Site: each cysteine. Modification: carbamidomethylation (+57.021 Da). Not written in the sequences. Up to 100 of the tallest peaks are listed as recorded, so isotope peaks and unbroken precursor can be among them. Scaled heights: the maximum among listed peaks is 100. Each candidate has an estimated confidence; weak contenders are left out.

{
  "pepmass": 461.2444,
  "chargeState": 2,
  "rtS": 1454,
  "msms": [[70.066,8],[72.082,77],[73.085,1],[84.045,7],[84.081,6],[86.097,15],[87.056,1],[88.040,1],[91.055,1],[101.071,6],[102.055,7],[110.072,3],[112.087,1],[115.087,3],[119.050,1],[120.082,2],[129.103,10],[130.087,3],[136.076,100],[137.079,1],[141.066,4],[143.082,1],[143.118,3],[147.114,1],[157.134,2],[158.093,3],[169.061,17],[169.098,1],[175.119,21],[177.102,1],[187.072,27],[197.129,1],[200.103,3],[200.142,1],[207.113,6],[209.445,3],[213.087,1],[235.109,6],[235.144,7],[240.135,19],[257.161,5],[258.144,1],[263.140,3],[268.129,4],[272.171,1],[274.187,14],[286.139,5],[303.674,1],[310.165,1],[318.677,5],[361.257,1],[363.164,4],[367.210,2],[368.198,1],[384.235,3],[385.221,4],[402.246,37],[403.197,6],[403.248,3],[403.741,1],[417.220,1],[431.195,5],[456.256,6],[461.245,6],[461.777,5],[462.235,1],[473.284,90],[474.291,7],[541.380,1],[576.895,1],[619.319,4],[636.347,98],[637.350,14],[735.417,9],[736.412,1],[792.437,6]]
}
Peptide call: EGVYAQVR, probability 99%
Mods: none | Elemental formula: C40H64N12O13 | Calculated monoisotopic mass: 920.4716 Da | Precursor mass error: +2.9 ppm | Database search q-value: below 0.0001 | Neutral mass: 920.474 Da | Residues the ladder does not order: none
Fragment matches:
* 72.082 = immonium V
* 73.085 = immonium V isotope
* 84.045 = immonium E-H2O
* 101.071 = immonium Q
* 102.055 = a1
* 112.087 = immonium R-NH3
* 136.076 = immonium Y
* 137.079 = immonium Y isotope
* 158.093 = y1-NH3
* 169.061 = b2-H2O
* 175.119 = y1
* 187.072 = b2
* 200.103 = int(AQ)
* 207.113 = int(YA-CO)
* 235.109 = int(YA)
* 235.144 = int(VY-CO)
* 257.161 = y2-NH3
* 258.144 = a3
* 263.140 = int(VY)
* 268.129 = b3-H2O
* 274.187 = y2
* 286.139 = b3
* 310.165 = y5-NH3++
* 318.677 = y5++
* 363.164 = int(YAQ)
* 384.235 = y3-H2O
* 385.221 = y3-NH3
* 402.246 = y3
* 403.248 = y3 isotope
* 431.195 = b4-H2O
* 456.256 = y4-NH3
* 461.245 = prec++
* 462.235 = int(VYAQ)
* 473.284 = y4
* 474.291 = y4 isotope
* 619.319 = y5-NH3
* 636.347 = y5
* 637.350 = y5 isotope
* 735.417 = y6
* 792.437 = y7

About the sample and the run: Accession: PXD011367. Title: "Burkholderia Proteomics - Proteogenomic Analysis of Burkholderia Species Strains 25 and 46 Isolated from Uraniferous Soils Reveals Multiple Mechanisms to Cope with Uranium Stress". The sample under study is from Burkholderia sp. H5.7(2011). Recorded for this sample: strain: SRS-46; genome: SAMN08567954; material: cells; treatment: untreated (no uranium); dose: 0 µM uranium; time: 1 day; medium: 4 M medium with 0.04% yeast extract. Protease: trypsin. The peptides were measured on Q Exactive.